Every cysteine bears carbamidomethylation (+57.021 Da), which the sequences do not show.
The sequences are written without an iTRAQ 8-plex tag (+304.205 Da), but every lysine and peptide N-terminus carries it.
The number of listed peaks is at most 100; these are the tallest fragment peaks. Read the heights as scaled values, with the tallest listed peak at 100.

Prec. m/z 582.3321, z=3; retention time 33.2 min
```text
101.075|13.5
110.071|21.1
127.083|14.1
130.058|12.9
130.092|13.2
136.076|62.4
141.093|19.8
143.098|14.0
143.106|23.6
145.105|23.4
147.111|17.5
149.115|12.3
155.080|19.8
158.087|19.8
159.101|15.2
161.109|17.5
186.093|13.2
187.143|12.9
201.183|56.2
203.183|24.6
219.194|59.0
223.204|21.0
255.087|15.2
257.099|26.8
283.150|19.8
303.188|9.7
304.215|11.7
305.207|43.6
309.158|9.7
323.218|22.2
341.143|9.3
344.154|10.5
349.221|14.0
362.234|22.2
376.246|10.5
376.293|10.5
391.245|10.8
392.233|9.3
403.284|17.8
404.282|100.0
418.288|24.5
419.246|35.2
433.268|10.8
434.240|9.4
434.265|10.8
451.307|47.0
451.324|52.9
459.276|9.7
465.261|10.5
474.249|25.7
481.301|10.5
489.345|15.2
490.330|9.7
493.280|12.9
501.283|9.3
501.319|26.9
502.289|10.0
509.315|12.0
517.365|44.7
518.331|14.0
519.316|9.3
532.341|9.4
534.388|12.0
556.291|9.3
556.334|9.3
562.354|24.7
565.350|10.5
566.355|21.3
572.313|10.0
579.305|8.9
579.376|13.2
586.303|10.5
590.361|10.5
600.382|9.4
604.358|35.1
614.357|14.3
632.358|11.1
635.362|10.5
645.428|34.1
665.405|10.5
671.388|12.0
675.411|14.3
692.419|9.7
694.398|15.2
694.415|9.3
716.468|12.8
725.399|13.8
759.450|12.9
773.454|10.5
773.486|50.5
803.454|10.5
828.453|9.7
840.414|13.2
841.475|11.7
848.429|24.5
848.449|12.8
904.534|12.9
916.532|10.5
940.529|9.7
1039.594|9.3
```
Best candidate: VIQAGMFDQK
Conf.: very high, 99%
Runners-up: none
PTMs: only the fixed ones
Mass error: -3.3 ppm
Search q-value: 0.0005
Observed mass: 1743.974 Da
Peaks accounted for: 376.293 = a1; 404.282 = b1; 451.324 = y1; 517.365 = b2; 562.354 = y2-NH3; 579.376 = y2; 645.428 = b3; 694.398 = y3; 716.468 = b4; 773.486 = b5; 841.475 = y4; 904.534 = b6

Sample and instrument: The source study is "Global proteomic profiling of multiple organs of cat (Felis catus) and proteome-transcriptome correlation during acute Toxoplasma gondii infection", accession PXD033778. In terms of species, the sample is from Felis catus. The protein sample was treated with trypsin for digestion. Recorded on TripleTOF 5600.